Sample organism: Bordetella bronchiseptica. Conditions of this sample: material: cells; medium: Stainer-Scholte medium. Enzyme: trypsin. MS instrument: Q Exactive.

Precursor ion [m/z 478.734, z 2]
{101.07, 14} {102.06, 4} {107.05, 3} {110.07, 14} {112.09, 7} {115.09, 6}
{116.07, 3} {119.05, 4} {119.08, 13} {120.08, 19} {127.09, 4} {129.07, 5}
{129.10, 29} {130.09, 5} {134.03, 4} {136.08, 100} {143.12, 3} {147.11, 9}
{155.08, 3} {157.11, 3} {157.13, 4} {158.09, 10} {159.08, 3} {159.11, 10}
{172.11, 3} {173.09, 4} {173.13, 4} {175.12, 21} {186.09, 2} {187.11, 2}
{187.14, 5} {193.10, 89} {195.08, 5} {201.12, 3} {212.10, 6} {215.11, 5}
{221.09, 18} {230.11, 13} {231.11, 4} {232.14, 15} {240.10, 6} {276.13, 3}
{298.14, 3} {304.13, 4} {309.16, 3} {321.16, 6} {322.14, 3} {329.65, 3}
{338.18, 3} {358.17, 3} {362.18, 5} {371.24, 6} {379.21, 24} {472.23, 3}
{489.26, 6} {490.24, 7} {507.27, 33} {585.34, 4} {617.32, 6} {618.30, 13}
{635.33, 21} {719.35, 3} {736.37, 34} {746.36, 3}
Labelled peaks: 101.07 Imm-Q, 112.09 Imm-R-NH3, 120.08 Imm-F, 136.08 Imm-Y, 157.11 y(1)-H2O, 158.09 y(1)-NH3, 175.12 y(1), 193.10 a(2), 212.10 internal TQ-H2O, 215.11 y(2)-NH3, 221.09 b(2), 230.11 internal TQ, 232.14 y(2), 276.13 internal QF, 304.13 b(3)-H2O, 322.14 b(3), 358.17 internal TQQ, 362.18 y(3)-NH3, 379.21 y(3), 490.24 y(4)-NH3, 507.27 y(4), 618.30 y(5)-NH3, 635.33 y(5), 719.35 y(6)-NH3, 736.37 y(6)
Peptide: GYTQQFGR
Estimated confidence: secure
Theoretical neutral mass: 955.4512 Da; Share of listed intensity explained: 69%; Cleavages seen: 6 of 7; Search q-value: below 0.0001; Protein match: Amino-acid acetyltransferase (argA, A0ABR4RHQ3); Residues: 90-97; Organism: Bordetella bronchiseptica; Order not shown by the fragments: G1-Y2